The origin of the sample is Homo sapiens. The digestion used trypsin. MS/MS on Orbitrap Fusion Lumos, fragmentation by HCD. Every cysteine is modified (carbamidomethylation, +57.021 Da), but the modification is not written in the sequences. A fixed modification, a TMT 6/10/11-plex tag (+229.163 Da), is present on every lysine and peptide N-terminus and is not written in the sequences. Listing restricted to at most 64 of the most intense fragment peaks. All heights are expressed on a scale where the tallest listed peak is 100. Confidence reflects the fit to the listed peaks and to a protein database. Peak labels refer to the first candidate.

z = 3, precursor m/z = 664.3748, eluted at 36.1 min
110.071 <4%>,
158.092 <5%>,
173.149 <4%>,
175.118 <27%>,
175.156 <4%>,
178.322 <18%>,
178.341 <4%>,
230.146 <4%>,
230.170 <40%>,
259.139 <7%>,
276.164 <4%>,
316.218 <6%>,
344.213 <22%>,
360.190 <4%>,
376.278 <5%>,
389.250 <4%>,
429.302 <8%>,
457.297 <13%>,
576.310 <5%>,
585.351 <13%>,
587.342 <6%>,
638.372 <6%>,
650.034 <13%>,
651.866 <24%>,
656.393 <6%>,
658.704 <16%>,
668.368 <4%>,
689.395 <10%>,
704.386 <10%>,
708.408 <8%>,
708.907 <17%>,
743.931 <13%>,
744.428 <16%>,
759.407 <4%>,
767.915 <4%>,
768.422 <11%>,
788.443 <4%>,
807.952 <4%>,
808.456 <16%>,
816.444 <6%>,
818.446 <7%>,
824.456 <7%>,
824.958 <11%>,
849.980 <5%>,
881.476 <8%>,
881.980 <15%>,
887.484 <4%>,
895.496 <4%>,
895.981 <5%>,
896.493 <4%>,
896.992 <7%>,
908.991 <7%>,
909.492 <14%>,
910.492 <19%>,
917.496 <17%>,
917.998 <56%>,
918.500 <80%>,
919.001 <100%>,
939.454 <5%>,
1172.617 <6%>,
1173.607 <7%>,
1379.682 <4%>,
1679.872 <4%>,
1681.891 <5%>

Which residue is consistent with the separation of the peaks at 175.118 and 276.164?
Measured gap 101.046 versus residue mass 101.048: a match to threonine (T).

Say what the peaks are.
175.12 [y(1) +R]; 276.16 [y(2) +T]; 576.31 [y(5) +AQT]; 689.40 [y(6) +L]; 668.37 [y(9)++ +CKE]; 767.92 [y(11)++ +QA]; 824.46 [y(12)++ +I]; 344.21 [b(1) +N]; 457.30 [b(2) +I]; 585.35 [b(3) +Q]; 656.39 [b(4) +A]; 587.34 [b(6)++ +CK]; 651.87 [b(7)++ +E]; 708.41 [b(8)++ +L]; 743.93 [b(9)++ +A]; 807.95 [b(10)++ +Q]; 158.09 [y(1)-NH3]; 259.14 [y(2)-NH3]; 360.19 [y(3)-NH3]; 759.41 [y(11)-NH3++]; 316.22 [a(1)]; 429.30 [a(2)]; 658.70 [precursor-NH3+++]; 230.17 [tag ion]; 744.43 [b(9)++ 13C]; 824.96 [y(12)++ 13C]

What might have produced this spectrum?
NIQACKELAQTTR
Chance of being right: 0.99

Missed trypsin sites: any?
Missed cleavage count: 1; located after K6.

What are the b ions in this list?
b1, b2, b3, b4, b6, b7, b8, b9 and b10.